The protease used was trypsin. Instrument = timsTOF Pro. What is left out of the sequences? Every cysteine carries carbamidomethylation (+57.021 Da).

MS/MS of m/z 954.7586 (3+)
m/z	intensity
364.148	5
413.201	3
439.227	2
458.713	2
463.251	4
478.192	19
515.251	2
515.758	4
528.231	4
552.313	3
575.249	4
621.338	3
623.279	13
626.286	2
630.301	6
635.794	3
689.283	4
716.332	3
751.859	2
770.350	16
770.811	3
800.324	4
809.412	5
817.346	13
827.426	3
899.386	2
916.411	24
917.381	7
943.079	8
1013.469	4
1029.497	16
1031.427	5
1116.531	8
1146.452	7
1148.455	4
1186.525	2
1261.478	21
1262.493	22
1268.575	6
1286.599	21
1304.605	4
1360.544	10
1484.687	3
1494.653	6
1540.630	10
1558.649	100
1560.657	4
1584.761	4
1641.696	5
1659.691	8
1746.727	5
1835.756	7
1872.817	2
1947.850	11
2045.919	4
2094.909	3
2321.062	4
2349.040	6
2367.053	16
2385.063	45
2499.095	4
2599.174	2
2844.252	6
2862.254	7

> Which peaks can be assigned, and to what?
463.251 y5+; 623.279 y6+ +C; 770.350 y7+ +F; 917.381 y8+ +M(ox); 1031.427 y9+ +N; 1146.452 y10+ +D; 1261.478 y11+ +D; 1360.544 y12+ +V; 1558.649 y14+ +PT; 1659.691 y15+ +T; 1746.727 y16+ +S; 2045.919 y19+ +VLS; 2385.063 y23+; 2499.095 y24+ +N; 364.148 b3+ +AEY; 478.192 b4+ +N; 575.249 b5+ +P; 689.283 b7+ +GG; 817.346 b8+ +Q; 916.411 b9+ +V; 1029.497 b10+ +L; 1116.531 b11+ +S; 1304.605 b13+ +ST; 1494.653 y14-CH4SO+; 1540.630 y14-H2O+; 1641.696 y15-H2O+; 2321.062 y23-CH4SO+; 2367.053 y23-H2O+; 800.324 b8-NH3+; 899.386 b9-NH3+; 1186.525 b12-NH3+; 1286.599 b13-H2O+; 1484.687 b15-H2O+; 1584.761 b16-NH3+; 2862.254 precursor+; 413.201 int(PTVD); 439.227 int(PGGQV); 528.231 int(PTVDD); 552.313 int(PGGQVL)

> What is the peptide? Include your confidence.
AEYNPGGQVLSSTPTVDDNM(ox)FCTGASK
ID confidence: 99%

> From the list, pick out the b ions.
b3, b4, b5, b7, b8, b9, b10, b11 and b13.

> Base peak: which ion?
At m/z 1558.649: y14+, corresponding to the last 14 residues (PTVDDNMFCTGASK), charge 1+.

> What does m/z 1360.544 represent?
m/z 1360.544 is assigned as y12+, that is, the last 12 residues (VDDNMFCTGASK), charge 1+.

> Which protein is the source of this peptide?
Peptidase S1 domain-containing protein (GSONMT00030399001, A0A060YZR6, Oncorhynchus mykiss), residues 251 to 277; it is shared, with other genes numbering 2.